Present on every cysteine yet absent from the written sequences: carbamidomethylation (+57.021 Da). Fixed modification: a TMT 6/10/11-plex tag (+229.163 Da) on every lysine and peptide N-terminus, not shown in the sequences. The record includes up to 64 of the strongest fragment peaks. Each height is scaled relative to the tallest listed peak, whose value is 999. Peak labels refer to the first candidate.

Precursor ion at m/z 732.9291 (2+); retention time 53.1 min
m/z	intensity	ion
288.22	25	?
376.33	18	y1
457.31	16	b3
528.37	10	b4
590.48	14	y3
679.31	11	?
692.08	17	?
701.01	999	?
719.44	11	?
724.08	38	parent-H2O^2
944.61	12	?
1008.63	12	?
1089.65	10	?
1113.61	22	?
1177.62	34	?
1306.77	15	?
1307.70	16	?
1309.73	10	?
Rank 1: GAVAM(ox)AETLK, probability 0.99
Precursor mass error: +0.9 ppm
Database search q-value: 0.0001
Source protein: Ran GTPase-activating protein 1 (RANGAP1, P46060)
Precursor neutral mass: 1463.844 Da

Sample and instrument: The sample is from Homo sapiens. The peptides come from proteins digested with trypsin. Instrument: Orbitrap Fusion Lumos; fragmentation: CID. Fragment masses are of low resolution, good to about 0.5 m/z.